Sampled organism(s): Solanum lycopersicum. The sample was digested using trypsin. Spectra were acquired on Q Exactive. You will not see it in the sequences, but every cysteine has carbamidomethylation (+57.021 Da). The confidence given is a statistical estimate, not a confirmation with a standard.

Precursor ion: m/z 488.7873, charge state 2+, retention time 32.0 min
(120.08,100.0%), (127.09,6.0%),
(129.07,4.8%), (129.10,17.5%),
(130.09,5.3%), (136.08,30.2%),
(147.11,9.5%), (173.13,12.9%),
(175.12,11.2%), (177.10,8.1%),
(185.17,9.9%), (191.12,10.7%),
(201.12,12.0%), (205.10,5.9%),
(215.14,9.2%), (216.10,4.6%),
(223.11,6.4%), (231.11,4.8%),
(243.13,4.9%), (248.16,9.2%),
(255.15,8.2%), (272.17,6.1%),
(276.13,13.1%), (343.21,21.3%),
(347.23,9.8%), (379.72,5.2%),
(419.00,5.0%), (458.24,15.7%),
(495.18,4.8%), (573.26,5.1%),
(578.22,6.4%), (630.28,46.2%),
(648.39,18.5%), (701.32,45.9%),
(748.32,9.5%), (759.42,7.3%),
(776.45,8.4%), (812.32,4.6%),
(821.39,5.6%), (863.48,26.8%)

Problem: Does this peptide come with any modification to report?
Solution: No.

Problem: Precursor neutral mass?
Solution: 975.560 Da, the result of (m/z minus 1.00728) times 2.

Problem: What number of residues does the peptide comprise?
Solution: Its length is 9 residues.

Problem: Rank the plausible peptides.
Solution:
#1 ISQSTIVTK, probability 99%

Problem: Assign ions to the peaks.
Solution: 129.10 -> y1-H2O; 130.09 -> y1-NH3; 147.11 -> y1; 173.13 -> a2; 201.12 -> b2; 248.16 -> y2; 347.23 -> y3; 379.72 -> y7-H2O 2+; 648.39 -> y6; 759.42 -> y7-NH3; 776.45 -> y7; 863.48 -> y8